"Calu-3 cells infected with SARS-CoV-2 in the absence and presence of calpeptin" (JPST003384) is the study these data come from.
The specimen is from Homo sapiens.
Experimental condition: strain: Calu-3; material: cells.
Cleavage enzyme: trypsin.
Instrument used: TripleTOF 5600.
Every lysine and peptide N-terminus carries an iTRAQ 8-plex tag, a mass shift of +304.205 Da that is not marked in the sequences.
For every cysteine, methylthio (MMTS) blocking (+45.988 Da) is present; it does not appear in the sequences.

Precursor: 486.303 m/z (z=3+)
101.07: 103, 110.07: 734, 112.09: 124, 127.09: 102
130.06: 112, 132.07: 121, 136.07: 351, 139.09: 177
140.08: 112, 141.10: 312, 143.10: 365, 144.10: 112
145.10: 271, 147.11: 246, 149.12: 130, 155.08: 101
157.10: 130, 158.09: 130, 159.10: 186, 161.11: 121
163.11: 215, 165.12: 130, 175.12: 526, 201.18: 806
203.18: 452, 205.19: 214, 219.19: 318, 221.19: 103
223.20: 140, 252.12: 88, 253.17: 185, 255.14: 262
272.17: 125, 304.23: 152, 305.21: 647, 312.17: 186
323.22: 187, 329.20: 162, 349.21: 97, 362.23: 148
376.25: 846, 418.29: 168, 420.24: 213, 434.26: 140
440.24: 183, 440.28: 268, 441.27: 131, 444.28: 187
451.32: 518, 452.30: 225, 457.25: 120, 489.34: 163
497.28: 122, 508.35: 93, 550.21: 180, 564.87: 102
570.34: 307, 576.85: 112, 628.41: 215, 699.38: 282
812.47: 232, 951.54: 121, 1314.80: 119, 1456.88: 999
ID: AIRLELQGPR
Estimated confidence: very strong
Modified residues: only the fixed ones | Chemical formula: C57[13C]7H113N20[15N]O17 | Intensity explained: 28% | Taxon: Homo sapiens
Annotation: imm(Q) = 101.07, imm(R-NH3) = 112.09, y1-NH3 = 158.09, y1 = 175.12, y2-NH3 = 255.14, y2 = 272.17, y3-NH3 = 312.17, b3++ = 323.22, y3 = 329.20, b1 = 376.25, b5++ = 444.28, y4 = 457.25, b2 = 489.34, y5 = 570.34, b3-NH3 = 628.41, y6 = 699.38, y7 = 812.47, y8-NH3 = 951.54